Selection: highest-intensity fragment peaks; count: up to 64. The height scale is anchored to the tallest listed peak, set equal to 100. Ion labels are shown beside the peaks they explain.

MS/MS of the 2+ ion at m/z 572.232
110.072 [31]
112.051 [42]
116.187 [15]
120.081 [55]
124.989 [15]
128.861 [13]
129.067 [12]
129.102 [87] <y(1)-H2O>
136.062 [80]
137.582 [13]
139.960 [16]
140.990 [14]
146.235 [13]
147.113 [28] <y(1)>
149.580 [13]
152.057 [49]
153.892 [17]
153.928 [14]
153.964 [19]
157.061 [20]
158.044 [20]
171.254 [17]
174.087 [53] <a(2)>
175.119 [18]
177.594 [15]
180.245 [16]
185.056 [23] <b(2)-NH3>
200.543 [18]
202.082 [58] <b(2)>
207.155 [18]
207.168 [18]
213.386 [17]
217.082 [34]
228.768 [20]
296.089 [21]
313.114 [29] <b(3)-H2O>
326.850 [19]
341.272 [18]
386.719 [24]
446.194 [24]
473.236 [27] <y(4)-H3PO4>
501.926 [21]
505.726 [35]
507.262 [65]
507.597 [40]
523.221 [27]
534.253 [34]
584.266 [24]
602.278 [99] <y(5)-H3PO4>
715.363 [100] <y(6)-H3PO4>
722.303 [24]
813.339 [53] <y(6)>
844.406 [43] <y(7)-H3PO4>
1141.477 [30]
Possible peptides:
  NSELES[+79.9663]QEK (99%)
Modifications: phosphorylation on S6 | Molecular formula: C42H71N12O23P | Cleavages seen: 3 of 8

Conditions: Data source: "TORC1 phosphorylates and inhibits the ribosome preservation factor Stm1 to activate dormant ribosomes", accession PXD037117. Species listed for the study: Saccharomyces cerevisiae and Homo sapiens. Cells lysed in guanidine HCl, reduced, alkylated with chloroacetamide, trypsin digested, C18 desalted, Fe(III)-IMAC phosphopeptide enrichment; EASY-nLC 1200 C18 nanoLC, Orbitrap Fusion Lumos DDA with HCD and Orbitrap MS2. Sample details: extract: phosphopeptides (Fe(III)-IMAC enrichment). Acquisition was done on Orbitrap Fusion Lumos.